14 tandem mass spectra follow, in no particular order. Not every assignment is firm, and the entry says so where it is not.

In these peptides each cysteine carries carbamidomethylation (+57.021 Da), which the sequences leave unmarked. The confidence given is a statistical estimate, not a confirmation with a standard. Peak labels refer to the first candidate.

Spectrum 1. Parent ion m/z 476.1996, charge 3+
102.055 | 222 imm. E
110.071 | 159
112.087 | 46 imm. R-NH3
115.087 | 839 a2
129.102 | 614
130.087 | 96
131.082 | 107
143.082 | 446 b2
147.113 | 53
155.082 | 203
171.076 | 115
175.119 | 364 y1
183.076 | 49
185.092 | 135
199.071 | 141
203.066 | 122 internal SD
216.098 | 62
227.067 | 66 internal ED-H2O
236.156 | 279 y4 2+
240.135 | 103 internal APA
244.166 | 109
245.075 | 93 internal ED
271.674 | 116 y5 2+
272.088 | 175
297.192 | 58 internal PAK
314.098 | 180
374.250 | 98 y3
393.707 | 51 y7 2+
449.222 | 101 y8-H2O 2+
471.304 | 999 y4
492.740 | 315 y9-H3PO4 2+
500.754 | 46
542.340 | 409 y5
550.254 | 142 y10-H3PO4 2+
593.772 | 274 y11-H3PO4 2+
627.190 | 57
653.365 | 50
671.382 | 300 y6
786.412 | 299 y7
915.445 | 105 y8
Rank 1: AASDS(ph)EDEAPAKR 98%

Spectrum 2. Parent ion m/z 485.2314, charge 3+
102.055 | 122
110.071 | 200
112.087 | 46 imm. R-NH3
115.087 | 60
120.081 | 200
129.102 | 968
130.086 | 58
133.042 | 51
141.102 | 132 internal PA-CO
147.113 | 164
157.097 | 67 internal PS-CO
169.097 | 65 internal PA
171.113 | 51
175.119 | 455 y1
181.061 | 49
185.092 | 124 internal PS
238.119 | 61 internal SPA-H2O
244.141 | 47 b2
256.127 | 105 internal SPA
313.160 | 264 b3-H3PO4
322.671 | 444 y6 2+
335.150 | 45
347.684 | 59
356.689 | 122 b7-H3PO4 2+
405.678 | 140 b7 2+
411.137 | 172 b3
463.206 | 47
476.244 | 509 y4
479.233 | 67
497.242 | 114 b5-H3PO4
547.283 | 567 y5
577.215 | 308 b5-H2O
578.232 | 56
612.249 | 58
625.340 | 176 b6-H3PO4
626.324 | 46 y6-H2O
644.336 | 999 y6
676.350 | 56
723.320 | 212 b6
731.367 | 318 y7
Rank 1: SRS(ph)PSKSPASVDR 95%

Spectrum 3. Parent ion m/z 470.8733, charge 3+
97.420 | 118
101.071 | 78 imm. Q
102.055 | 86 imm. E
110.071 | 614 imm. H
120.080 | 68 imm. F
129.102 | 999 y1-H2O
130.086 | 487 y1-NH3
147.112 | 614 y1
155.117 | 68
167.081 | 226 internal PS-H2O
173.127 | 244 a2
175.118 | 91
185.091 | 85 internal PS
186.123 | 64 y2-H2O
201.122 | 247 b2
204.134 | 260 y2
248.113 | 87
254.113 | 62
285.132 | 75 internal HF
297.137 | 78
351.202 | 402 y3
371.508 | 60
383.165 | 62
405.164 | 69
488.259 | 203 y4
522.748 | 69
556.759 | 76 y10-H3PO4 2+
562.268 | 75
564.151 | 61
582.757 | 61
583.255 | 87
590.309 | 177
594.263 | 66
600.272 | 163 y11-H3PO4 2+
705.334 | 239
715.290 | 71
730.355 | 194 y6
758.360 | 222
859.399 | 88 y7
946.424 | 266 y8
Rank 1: LSS(ph)PSENQHFGK 98%

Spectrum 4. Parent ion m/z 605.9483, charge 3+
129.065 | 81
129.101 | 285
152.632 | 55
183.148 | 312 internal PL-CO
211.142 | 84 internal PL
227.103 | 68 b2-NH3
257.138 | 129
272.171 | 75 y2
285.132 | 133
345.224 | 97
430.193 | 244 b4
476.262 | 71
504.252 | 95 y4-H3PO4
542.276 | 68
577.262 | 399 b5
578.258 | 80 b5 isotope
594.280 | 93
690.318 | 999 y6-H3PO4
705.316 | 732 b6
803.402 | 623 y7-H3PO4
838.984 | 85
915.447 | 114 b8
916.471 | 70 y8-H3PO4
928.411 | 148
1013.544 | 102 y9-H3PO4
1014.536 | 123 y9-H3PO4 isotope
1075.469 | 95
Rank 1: KN(deam)DAFQPLLGES(ph)YPR 98%

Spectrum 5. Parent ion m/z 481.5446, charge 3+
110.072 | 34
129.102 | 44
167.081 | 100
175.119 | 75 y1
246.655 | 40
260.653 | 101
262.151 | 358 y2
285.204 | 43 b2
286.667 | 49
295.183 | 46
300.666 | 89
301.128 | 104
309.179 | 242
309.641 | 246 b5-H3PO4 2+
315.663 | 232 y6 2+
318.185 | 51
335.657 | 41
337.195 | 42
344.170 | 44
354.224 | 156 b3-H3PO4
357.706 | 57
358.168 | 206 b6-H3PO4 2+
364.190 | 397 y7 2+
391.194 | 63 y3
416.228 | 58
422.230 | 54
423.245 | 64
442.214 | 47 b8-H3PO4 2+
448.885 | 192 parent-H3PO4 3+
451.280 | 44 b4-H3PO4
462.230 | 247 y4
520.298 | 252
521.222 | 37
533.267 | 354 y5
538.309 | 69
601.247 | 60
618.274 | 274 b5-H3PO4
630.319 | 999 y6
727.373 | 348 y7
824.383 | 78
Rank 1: KRS(ph)PS(ph)PPAAESR 99%

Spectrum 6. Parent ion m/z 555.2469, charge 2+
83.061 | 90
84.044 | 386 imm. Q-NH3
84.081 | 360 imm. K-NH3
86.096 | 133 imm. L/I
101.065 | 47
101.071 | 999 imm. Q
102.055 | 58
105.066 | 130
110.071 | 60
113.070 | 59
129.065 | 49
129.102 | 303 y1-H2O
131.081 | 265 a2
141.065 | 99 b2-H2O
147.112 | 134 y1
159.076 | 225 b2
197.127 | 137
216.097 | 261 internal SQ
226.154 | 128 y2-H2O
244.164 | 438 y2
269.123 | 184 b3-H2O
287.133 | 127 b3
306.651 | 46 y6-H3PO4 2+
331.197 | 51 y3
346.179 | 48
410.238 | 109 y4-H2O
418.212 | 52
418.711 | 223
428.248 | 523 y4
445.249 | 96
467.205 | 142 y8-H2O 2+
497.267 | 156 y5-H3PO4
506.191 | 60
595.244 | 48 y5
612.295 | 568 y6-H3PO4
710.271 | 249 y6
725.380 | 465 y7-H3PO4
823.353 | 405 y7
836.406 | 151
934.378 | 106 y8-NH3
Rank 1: ASQIDS(ph)PSPK 98%

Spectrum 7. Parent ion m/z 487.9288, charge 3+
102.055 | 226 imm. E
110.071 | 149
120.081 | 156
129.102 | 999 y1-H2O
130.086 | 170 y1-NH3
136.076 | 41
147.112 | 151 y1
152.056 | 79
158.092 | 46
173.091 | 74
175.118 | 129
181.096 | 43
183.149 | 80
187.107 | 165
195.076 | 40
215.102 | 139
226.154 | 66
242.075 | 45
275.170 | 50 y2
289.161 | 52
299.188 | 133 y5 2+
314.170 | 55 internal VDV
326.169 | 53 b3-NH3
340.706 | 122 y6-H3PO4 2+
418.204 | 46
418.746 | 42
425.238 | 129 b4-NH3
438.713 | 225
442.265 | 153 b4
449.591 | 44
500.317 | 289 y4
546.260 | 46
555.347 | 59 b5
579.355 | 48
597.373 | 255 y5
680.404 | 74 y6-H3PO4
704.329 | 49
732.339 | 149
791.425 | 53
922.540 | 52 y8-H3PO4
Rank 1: KVDVLET(ph)PPKQK 99%

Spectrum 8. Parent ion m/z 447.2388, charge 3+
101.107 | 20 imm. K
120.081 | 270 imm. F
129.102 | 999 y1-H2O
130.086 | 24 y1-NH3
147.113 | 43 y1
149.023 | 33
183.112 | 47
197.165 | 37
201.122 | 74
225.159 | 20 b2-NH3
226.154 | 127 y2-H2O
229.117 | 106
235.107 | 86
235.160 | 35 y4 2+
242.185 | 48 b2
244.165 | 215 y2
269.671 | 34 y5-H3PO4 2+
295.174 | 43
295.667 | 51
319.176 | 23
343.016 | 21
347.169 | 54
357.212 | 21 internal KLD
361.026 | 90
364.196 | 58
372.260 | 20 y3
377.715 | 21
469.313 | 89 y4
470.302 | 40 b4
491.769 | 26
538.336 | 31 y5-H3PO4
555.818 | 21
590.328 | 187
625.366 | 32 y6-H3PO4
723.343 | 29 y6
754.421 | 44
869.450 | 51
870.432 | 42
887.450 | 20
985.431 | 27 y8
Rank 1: LKLDFSS(ph)PKPK 98%

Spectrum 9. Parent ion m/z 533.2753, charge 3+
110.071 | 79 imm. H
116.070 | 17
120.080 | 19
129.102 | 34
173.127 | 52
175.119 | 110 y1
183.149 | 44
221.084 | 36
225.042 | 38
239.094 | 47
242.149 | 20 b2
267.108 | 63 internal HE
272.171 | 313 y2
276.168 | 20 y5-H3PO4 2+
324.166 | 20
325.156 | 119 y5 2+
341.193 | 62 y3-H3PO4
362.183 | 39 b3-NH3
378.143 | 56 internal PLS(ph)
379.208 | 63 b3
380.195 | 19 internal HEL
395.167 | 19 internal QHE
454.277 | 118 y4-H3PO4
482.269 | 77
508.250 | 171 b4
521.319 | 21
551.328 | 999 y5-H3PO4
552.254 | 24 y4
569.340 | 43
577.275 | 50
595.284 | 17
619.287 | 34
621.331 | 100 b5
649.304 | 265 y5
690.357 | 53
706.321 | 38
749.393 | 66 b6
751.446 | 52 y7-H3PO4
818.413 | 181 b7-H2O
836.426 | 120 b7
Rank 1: IQHELQSIPLS(ph)PR 99%

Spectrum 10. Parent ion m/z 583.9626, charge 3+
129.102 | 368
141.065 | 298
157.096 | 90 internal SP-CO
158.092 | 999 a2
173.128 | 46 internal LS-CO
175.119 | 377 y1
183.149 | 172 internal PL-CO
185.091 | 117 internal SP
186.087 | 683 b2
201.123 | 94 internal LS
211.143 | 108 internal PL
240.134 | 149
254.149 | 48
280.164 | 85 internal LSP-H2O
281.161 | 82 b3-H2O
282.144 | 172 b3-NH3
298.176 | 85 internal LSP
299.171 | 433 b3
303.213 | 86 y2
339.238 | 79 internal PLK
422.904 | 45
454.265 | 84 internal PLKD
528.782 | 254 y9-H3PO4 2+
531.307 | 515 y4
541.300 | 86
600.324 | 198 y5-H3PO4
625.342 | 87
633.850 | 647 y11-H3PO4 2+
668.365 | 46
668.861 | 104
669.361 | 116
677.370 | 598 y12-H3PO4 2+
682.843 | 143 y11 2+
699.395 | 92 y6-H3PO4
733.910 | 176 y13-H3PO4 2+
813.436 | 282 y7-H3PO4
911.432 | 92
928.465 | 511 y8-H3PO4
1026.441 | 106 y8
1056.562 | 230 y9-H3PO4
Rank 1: NALSPLKDNVS(ph)PMKR 99%

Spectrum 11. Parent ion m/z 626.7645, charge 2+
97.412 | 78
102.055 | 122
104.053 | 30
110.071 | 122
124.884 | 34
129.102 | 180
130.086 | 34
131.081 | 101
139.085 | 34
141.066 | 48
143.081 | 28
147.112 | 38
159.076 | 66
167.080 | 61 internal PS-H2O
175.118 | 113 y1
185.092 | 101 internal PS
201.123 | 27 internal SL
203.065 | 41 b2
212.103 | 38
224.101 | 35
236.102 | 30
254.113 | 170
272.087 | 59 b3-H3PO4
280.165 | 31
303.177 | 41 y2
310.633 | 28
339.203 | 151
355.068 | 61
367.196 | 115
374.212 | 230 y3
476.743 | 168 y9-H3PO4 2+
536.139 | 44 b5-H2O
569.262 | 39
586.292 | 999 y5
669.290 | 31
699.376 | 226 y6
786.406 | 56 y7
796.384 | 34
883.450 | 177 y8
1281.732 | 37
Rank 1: SDS(ph)PSLPDAQR 99%

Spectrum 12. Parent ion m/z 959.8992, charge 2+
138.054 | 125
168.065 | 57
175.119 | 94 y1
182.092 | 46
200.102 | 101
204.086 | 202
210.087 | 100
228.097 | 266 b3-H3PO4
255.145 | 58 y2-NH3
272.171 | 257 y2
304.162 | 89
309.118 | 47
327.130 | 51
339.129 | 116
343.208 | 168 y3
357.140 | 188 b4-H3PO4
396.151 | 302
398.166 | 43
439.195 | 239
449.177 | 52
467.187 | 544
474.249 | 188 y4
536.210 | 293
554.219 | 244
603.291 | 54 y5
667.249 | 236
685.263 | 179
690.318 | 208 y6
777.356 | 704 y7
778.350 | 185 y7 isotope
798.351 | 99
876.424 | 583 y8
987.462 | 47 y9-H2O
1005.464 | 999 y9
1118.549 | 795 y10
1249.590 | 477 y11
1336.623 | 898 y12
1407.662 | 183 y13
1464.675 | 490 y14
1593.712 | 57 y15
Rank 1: SS(ph)AEGASMIEVSSEMAPR 60%; S(ph)SAEGASMIEVSSEMAPR 35%

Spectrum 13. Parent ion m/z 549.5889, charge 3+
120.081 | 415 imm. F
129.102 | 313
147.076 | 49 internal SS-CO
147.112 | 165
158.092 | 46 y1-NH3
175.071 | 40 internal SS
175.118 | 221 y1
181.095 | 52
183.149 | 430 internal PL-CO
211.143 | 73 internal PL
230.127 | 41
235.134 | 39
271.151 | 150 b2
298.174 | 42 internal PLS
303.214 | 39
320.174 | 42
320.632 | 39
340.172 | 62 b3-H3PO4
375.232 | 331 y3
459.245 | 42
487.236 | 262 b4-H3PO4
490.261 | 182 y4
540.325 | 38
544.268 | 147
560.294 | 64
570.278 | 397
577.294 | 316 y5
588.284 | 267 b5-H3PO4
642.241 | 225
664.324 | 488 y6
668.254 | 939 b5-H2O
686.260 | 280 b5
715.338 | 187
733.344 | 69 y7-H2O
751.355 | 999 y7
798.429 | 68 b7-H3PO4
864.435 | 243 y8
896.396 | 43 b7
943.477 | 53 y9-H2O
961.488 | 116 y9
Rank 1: RNS(ph)FTPLSSSDTVR 98%

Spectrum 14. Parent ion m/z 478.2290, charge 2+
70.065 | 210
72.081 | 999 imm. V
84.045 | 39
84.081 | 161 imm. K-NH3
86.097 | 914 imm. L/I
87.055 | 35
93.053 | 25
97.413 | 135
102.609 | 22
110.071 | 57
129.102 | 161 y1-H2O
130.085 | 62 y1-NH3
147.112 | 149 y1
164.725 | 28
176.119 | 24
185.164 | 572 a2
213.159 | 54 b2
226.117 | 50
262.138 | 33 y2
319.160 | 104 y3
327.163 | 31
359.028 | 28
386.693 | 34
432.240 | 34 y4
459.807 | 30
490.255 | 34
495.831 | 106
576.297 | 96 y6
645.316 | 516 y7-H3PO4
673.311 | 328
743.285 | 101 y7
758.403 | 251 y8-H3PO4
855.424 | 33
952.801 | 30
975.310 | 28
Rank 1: VLS(ph)GSLGDK 98%

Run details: Species of origin: Xenopus tropicalis. Measured on LTQ Orbitrap Elite.